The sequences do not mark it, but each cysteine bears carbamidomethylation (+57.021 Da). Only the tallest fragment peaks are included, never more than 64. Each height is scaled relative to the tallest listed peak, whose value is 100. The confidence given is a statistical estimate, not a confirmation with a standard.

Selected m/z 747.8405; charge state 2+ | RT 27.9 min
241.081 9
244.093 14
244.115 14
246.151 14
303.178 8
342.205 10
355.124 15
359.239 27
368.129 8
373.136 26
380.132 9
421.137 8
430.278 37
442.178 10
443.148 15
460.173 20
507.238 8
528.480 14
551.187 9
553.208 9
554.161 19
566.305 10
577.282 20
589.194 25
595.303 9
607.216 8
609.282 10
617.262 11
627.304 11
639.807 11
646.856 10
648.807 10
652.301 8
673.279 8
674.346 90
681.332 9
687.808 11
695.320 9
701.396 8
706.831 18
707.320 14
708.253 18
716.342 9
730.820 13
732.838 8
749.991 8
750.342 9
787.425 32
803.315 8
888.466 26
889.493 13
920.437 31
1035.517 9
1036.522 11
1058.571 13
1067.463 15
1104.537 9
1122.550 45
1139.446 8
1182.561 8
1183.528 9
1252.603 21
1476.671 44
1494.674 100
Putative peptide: DQESM(ox)TLDEAIAR [99%]
Modifications: oxidation on M5; Precursor error: -0.2 ppm; Bonds covered: 7 of 12; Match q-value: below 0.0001; From protein: Threonine--tRNA ligase (thrS, Q57D65); Location: 629-641; Residues the ladder does not order: D1-Q2, M5-T6, D8-E9, I11-R13
Identified fragments: 359.239 is y3; 430.278 is y4; 674.346 is y6; 787.425 is y7; 1035.517 is y9; 1122.550 is y10; 244.093 is b2; 373.136 is b3; 460.173 is b4; 708.253 is b6; 1104.537 is y10-H2O; 681.332 is y12-H2O++; 355.124 is b3-H2O; 443.148 is b4-NH3; 589.194 is b5-H2O; 803.315 is b7-H2O; 1494.674 is precursor; 1036.522 is y9 M+1

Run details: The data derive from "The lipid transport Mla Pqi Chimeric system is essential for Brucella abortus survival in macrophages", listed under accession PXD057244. This one is from Brucella abortus. Conditions of this sample: material: cell lysate; extract: Strep-tag affinity pull-down of MpcA (MagStrep XT beads). Enzymatic digestion was performed using trypsin. The measurements were made on timsTOF Pro.